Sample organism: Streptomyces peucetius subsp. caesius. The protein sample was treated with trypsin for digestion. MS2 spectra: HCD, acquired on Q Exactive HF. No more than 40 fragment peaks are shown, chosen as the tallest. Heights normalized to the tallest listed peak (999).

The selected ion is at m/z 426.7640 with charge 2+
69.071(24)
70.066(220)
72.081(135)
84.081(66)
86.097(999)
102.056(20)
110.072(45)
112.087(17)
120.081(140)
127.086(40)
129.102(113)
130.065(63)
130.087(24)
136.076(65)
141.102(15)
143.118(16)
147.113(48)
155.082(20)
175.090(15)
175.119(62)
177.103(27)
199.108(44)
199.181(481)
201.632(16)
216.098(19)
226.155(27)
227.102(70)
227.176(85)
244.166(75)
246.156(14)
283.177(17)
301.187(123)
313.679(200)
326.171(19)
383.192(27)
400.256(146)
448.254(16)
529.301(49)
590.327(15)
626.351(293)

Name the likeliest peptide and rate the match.
- ILPEVGPK, probability 0.99

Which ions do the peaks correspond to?
70.066 [immonium P]; 72.081 [immonium V]; 84.081 [immonium K-17]; 86.097 [immonium L/I]; 102.056 [immonium E]; 127.086 [GP-28 internal]; 129.102 [y(1)-18]; 130.087 [y(1)-17]; 147.113 [y(1)]; 155.082 [GP internal]; 199.108 [PE-28 internal]; 199.181 [a(2)]; 226.155 [y(2)-18]; 227.102 [PE internal]; 227.176 [b(2)]; 244.166 [y(2)]; 283.177 [y(3)-18]; 301.187 [y(3)]; 313.679 [y(6)^2]; 326.171 [PEV internal]; 383.192 [PEVG internal]; 400.256 [y(4)]; 529.301 [y(5)]; 626.351 [y(6)]